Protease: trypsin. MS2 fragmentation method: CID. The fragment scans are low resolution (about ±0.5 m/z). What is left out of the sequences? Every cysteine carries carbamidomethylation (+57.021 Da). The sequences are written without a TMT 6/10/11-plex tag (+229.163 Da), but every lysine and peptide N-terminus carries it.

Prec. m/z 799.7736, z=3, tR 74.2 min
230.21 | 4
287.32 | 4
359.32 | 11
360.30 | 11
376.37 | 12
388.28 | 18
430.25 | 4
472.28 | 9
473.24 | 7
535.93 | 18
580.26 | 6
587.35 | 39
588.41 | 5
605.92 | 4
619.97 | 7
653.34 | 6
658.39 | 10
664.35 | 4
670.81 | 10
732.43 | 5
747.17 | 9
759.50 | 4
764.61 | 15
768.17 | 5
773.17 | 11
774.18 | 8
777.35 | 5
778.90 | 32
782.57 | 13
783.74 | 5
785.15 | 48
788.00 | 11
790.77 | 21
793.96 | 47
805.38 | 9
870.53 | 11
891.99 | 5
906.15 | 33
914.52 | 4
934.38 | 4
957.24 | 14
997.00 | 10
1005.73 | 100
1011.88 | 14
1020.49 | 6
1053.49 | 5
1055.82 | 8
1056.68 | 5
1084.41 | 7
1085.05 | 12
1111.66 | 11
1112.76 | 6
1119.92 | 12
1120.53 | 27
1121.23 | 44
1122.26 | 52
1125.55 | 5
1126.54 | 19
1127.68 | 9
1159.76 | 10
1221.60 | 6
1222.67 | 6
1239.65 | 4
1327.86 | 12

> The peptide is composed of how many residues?
Its length is 19 residues.

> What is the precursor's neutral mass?
Computed: 2396.299 Da. Method: (m/z − 1.00728) × 3.

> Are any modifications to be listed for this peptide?
Nope.

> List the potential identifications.
GTPPAFNRPAPGAEFAPNK
Conf.: firm, 99%

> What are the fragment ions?
b1 at 287.32 | y1-17 at 359.32 | a2 at 360.30 | y1 at 376.37 | b2 at 388.28 | y2-18 at 472.28 | b8(2+) at 535.93 | y9(2+) at 580.26 | y3 at 587.35 | y3 M+1 at 588.41 | b10(2+) at 619.97 | b5 at 653.34 | y4 at 658.39 | y11(2+) at 664.35 | y17(3+) at 670.81 | b13(2+) at 732.43 | b6-18 at 782.57 | b6-18 M+1 at 783.74 | b14-18(2+) at 788.00 | prec-18(3+) at 793.96 | y5 at 805.38 | b15(2+) at 870.53 | b16(2+) at 906.15 | b7 at 914.52 | y16(2+) at 957.24 | y7 or y17(2+) at 1005.73 | b18(2+) at 1011.88 | y9 at 1159.76 | y11 at 1327.86

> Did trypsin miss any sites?
Zero missed sites.

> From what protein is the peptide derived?
Non-POU domain-containing octamer-binding protein (Nono, Q99K48), residues 451 to 469.

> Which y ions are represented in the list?
y1, y3, y4, y5, y9, y11, y16 and y17.

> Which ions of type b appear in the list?
b1, b2, b5, b7, b8, b10, b13, b15, b16 and b18.